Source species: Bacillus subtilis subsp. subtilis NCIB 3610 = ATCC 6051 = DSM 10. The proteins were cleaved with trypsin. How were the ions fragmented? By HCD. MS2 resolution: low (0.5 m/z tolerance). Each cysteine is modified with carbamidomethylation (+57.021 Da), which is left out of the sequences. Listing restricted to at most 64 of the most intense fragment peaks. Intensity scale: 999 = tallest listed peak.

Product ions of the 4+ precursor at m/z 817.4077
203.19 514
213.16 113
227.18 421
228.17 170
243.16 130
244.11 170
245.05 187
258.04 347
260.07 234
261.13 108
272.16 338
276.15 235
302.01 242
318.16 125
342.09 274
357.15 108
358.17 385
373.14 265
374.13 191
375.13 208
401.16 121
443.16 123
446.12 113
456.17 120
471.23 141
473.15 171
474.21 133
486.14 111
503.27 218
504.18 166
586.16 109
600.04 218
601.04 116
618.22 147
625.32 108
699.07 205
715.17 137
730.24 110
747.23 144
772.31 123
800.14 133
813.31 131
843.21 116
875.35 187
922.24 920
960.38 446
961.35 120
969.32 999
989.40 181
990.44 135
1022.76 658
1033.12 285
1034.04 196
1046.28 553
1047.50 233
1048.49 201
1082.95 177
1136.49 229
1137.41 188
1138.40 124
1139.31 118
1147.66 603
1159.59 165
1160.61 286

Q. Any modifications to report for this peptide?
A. No modifications to list.

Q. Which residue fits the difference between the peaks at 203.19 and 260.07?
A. Subtraction gives 56.88, which matches the residue mass of glycine (G) (57.02).

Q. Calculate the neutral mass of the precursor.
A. A neutral mass of 3265.602 Da follows from (m/z − 1.00728) × 4.

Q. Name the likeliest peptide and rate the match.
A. {"MAGEDPEMIEVKPGYTVGLLFNKEDQVEK": 0.99}

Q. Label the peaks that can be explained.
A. b2 203.19, b3 260.07, y2 276.15, y3-H2O 357.15, y3-NH3 358.17, y3 375.13, b5-H2O or y4-NH3 486.14, y4 503.27, y5 618.22, y10^2 625.32, b7 730.24, y6 747.23, y7 or b16^2 875.35, b25^3 or y24^3 922.24, y25^3 960.38, y17^2 969.32, y8 989.40, y8 isotope 990.44, y18^2 1033.12, y28^3 1046.28, y9 1136.49, y9 isotope 1137.41

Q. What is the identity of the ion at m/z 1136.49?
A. m/z 1136.49 = y9; the last 9 residues (FNKEDQVEK), charge 1+.

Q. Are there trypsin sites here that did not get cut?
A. After K23; 1 in total.